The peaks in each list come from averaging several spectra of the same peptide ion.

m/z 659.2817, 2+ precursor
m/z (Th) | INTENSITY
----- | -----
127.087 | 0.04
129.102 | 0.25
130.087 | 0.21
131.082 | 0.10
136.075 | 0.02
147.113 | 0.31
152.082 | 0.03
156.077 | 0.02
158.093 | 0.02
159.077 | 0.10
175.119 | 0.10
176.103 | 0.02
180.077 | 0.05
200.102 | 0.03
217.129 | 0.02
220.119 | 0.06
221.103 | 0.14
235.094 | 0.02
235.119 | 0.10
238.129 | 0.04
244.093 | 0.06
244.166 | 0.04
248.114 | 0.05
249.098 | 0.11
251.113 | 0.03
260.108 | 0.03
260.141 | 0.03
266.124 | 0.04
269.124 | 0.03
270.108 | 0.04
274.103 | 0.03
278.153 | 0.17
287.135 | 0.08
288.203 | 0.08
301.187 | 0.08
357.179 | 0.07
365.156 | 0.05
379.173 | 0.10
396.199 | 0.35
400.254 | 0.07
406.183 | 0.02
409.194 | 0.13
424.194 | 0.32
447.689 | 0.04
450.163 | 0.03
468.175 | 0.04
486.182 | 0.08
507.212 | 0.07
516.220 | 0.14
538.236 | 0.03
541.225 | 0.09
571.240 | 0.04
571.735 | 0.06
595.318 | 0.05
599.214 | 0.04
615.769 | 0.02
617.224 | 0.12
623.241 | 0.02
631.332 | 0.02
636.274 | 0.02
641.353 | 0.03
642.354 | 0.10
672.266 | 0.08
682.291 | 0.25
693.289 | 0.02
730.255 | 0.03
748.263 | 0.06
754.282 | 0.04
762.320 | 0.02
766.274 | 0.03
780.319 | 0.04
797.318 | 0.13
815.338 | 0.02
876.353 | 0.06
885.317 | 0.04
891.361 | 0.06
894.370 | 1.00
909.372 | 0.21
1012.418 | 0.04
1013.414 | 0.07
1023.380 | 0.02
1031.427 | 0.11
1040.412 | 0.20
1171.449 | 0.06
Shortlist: {"SAQHPDGSEMMK": "99%"}
Molecular formula: C52H84N16O20S2; Calculated monoisotopic mass: 1316.5489 Da; Cleavages seen: 10 of 11; Residues whose order the peaks leave open: G7-S8
Fragment ions:
- y_1, 147.113
- y_2, 278.153
- y_3, 409.194
- y_4, 538.236
- y_6, 682.291
- y_7, 797.318
- y_8, 894.370
- y_8^2+, 447.689
- y_9, 1031.427
- y_9^2+, 516.220
- y_11^2+, 615.769
- b_2, 159.077
- b_3, 287.135
- b_4, 424.194
- b_6, 636.274
- b_9, 909.372
- b_10, 1040.412
- b_11, 1171.449
- y_1-18, 129.102
- y_1-17, 130.087
- y_2-18, 260.141
- y_8-18, 876.353
- y_9-18, 1013.414
- y_9-18^2+, 507.212
- y_10-18^2+, 571.240
- y_10-17^2+, 571.735
- b_3-18, 269.124
- b_3-17, 270.108
- b_4-18, 406.183
- b_8-18, 762.320
- b_9-18, 891.361
- b_10-17, 1023.380
- a_2, 131.082
- a_4, 396.199
- a_10, 1012.418
- int AQ, 200.102
- int HP, 235.119
- int QH-28, 238.129
- int QH, 266.124
- int GSE, 274.103
- int PDGSE, 486.182
- int PDGSEM, 617.224

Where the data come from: Source organism: Escherichia coli. Fragmentation type: HCD.